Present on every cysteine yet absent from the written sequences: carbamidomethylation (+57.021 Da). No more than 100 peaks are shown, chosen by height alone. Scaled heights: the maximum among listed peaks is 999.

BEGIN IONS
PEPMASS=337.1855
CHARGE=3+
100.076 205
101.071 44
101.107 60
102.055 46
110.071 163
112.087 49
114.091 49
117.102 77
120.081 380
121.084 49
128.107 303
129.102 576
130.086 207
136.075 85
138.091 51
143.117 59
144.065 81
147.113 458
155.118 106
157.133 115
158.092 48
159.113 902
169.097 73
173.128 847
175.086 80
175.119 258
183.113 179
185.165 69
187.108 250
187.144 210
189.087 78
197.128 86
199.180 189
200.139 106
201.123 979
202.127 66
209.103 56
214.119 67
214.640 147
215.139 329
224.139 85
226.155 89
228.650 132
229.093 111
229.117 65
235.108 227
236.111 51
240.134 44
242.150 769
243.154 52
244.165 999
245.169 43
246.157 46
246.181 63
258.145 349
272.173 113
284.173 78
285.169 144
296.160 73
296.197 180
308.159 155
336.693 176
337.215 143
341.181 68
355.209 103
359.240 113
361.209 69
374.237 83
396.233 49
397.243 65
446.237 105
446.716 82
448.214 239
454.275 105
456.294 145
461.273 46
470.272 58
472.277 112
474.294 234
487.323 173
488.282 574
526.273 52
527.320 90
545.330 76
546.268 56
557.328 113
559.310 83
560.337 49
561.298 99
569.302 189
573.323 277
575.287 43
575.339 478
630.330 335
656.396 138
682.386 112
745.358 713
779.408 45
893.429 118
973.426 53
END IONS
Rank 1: VNNLDVAHK
Probability: 0.90
Share of listed intensity explained: 12% | Backbone bonds with an ion: 7 of 8 | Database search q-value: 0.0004 | Stretches of unproven order: V1-N2
Annotated peaks:
| m/z | ion |
|---|---|
| 147.113 | y(1) |
| 284.173 | y(2) |
| 355.209 | y(3) |
| 454.275 | y(4) |
| 569.302 | y(5) |
| 682.386 | y(6) |
| 214.119 | b(2) |
| 129.102 | y(1)-H2O |
| 130.086 | y(1)-NH3 |
| 779.408 | y(7)-NH3 |
| 101.107 | K immonium |
| 110.071 | H immonium |

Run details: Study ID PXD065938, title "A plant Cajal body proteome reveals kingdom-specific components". Sample organism: Nicotiana benthamiana. Experimental condition: material: leaf nuclear fractions and isolated Cajal bodies; extract: fluorescence-activated sorted nuclei and particles, crosslink reversed; method: label-free, Orbitrap Exploris 480, top20 HCD; pooled peak list. For digestion, trypsin was used. Charge deconvolution was applied to those fragments whose charge was readable.